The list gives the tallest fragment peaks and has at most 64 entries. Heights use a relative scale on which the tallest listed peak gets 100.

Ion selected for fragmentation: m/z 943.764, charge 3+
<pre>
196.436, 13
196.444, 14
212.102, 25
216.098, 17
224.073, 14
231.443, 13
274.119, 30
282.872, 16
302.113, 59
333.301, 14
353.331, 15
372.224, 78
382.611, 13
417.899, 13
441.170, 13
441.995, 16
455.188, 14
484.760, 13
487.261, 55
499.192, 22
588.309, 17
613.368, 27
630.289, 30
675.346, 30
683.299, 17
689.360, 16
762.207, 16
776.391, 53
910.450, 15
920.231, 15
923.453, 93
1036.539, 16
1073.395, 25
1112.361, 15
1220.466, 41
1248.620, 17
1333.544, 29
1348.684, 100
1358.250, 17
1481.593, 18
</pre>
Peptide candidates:
1) DWSQLPDC(+57.02)YSQTPGGTLFSTTPGGTR	fairly high, 90%
Modifications: carbamidomethylation on C8; Calculated monoisotopic mass: 2828.2712 Da; Matched intensity: 51%; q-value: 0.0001; From protein: Eukaryotic translation initiation factor 4E binding protein 3, like (EIF4EBP3, A0A671YZE6); Position in protein: 23-48; Observed mass: 2828.270 Da; Residues whose order the peaks leave open: D1-W2, S3-L5, P6-T12, P13-T16, P22-R26
What each peak is: 212.102 is int PGG; 216.098 is int SQ; 274.119 is a2; 302.113 is b2; 487.261 is y5; 499.192 is b4-H2O; 588.309 is y6; 630.289 is b5; 689.360 is y7; 776.391 is y8; 923.453 is y9; 1036.539 is y10; 1348.684 is y14; 1481.593 is b12

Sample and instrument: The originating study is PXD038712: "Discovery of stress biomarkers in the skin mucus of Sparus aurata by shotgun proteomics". organism=Sparus aurata. Enzyme used for proteolysis: trypsin. Data were collected on Q Exactive.